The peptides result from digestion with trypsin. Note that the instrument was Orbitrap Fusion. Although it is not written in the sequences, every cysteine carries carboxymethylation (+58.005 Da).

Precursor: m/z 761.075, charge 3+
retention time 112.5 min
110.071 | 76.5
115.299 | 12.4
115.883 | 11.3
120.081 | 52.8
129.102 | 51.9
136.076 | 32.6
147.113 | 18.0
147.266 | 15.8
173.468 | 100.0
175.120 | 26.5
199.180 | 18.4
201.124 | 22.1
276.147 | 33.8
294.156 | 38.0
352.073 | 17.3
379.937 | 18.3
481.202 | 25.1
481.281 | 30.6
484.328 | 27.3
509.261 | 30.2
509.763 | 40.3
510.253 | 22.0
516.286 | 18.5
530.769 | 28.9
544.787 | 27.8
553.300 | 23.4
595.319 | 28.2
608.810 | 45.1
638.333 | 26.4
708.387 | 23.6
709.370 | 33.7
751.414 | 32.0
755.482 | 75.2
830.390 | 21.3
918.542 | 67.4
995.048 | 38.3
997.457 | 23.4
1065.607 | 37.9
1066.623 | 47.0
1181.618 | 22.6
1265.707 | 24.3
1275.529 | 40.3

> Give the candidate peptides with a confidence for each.
GVHGSSLLHEAQFYGLTPLVR (99%)

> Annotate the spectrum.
{"y1+": 175.120, "y4+": 484.328, "y7+": 755.482, "y8+": 918.542, "y9+": 1065.607, "b3+": 294.156, "b7+": 638.333, "b8+": 751.414, "b10++": 509.261, "b11++": 544.787, "b12++": 608.810, "b3-H2O+": 276.147, "a2+": 129.102, "int. SL": 201.124, "imm H": 110.071, "imm F": 120.081, "imm Y": 136.076}

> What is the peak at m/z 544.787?
The peak at m/z 544.787 comes from b11++, that is, the first 11 residues (GVHGSSLLHEA), charge 2+.

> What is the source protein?
SH3KBP1-binding protein 1 (SHKBP1, Q8TBC3), residues 88 to 108.

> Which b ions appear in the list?
b3, b7, b8, b10, b11 and b12.